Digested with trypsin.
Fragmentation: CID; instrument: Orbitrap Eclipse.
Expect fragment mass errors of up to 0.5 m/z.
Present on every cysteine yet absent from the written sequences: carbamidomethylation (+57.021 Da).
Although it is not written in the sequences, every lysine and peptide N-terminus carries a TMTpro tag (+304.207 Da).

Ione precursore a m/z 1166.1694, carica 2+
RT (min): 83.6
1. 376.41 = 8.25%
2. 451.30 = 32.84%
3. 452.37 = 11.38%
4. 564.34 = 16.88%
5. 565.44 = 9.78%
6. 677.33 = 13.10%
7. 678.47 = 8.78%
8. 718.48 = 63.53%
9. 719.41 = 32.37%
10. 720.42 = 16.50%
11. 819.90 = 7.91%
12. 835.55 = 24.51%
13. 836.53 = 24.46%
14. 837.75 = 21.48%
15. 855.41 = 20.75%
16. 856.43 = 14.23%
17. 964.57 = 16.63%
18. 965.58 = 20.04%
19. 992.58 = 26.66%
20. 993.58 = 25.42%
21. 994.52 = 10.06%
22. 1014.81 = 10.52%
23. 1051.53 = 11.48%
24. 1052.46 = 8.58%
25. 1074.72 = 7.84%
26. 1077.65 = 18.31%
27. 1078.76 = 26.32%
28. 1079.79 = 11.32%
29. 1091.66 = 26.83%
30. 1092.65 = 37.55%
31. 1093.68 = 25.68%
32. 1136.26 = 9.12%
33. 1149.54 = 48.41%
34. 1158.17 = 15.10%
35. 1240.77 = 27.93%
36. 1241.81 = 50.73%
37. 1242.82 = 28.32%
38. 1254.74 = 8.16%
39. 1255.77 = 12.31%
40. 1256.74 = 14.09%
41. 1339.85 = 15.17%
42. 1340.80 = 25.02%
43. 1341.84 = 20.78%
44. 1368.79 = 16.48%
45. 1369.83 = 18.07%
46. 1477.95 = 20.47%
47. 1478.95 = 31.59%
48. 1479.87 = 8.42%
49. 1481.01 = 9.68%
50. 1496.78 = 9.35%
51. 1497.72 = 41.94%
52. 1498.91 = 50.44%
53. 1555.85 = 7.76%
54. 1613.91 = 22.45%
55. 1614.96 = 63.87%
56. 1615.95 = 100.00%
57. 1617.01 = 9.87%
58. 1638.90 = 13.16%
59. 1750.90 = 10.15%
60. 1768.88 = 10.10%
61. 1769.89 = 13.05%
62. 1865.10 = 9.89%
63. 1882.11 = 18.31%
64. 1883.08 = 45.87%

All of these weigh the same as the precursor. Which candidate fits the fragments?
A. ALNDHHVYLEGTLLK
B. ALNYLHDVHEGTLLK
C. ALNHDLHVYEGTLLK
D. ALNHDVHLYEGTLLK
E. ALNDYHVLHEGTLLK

Answer: A
Per candidate, the matched b and y ions number 16 for A, 7 for B, 8 for C, 10 for D and 9 for E.

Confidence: confident
Peak identities:
376.41 → b1
451.30 → y1
452.37 → y1 isotope
564.34 → y2
718.48 → b4
719.41 → b4 isotope
819.90 → b12-NH3(2+)
835.55 → y5
855.41 → b5
856.43 → b5 isotope
964.57 → y6 or a6
992.58 → b6
1074.72 → b7-NH3
1077.65 → y7
1091.66 → b7
1240.77 → y8
1254.74 → b8
1339.85 → y9
1496.78 → b10
1613.91 → y11
1750.90 → b13-NH3